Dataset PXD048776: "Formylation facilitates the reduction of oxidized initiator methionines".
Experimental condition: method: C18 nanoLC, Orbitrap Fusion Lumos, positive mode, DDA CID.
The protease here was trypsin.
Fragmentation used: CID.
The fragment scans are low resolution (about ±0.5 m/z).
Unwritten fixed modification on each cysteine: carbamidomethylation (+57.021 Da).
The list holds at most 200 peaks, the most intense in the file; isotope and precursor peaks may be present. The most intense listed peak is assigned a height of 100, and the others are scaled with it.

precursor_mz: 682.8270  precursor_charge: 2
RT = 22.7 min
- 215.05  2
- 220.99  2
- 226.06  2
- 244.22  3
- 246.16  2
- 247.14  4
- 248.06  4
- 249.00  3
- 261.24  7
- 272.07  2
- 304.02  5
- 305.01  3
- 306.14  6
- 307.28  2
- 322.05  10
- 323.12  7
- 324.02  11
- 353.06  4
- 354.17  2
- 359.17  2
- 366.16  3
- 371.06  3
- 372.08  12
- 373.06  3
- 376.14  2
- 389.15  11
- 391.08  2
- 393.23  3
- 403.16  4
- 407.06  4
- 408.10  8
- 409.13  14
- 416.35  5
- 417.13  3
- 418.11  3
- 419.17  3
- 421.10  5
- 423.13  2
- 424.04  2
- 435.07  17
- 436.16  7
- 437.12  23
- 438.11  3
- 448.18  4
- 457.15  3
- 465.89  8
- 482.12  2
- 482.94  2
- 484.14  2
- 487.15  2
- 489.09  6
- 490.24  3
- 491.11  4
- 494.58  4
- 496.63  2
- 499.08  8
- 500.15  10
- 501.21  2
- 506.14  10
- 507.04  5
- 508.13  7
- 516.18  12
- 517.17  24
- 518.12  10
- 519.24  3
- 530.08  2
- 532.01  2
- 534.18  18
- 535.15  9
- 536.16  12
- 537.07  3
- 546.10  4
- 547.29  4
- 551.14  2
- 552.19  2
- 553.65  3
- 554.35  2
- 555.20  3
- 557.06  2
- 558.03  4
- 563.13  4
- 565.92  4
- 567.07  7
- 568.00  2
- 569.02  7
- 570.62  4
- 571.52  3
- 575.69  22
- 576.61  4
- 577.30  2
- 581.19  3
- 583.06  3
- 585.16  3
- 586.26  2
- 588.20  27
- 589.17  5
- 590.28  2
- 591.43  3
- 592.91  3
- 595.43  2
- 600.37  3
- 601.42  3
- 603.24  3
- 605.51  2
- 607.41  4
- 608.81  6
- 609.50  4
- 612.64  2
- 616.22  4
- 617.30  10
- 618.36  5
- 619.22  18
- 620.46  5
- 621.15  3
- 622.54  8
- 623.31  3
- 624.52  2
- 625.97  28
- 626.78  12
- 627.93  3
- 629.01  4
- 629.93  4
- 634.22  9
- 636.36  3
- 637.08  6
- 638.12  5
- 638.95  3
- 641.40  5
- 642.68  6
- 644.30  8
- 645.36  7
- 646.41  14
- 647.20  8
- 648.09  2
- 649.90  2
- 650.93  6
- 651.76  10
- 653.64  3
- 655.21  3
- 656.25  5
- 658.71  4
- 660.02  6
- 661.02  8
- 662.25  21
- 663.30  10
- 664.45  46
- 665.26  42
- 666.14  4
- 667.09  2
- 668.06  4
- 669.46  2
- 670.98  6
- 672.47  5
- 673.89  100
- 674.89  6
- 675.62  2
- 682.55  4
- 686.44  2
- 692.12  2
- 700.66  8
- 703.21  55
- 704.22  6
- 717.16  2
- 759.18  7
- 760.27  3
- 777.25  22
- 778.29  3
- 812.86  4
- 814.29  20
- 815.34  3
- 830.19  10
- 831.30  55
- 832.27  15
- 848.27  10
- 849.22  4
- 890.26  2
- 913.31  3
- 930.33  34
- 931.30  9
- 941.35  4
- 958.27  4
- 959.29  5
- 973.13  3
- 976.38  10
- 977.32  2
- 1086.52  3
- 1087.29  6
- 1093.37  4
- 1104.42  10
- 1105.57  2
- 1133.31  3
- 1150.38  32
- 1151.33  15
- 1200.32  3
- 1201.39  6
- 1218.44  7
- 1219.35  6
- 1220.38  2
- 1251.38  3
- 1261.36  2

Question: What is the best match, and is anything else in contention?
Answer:
1. LTGM(diox)VQDAQQNK | fairly confident, 90%

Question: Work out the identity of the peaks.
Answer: b2 (215.05); b3 (272.07); y3-NH3 (372.08); y3-NH3 13C (373.06); y3 (389.15); b4 (435.07); y4-NH3 (500.15); y4-NH3 13C (501.21); a5 (506.14); b5-H2O (516.18); y4 (517.17); y4 13C (518.12); b5 (534.18); y10^2 (575.69); y5 (588.20); y5 13C (589.17); y11-H2O^2 (617.30); a6 (634.22); b6 (662.25); b6 13C (663.30); p-H2O^2 (673.89); y6 (703.21); y6 13C (704.22); b7 (777.25); b7 13C (778.29); y7-NH3 (814.29); y7-NH3 13C (815.34); b8-H2O (830.19); y7 (831.30); y7 13C (832.27); b8 (848.27); b8 13C (849.22); y8 (930.33); y8 13C (931.30); b9-NH3 (959.29); b9 (976.38); b9 13C (977.32); y9 (1093.37); b10 (1104.42); b10 13C (1105.57); y10 (1150.38); y10 13C (1151.33); b11-NH3 (1201.39); b11 (1218.44); b11 13C (1219.35)

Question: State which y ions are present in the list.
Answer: y3, y4, y5, y6, y7, y8, y9 and y10.

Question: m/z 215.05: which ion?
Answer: m/z 215.05 is labelled b2, which refers to the first 2 residues (LT), charge 1+.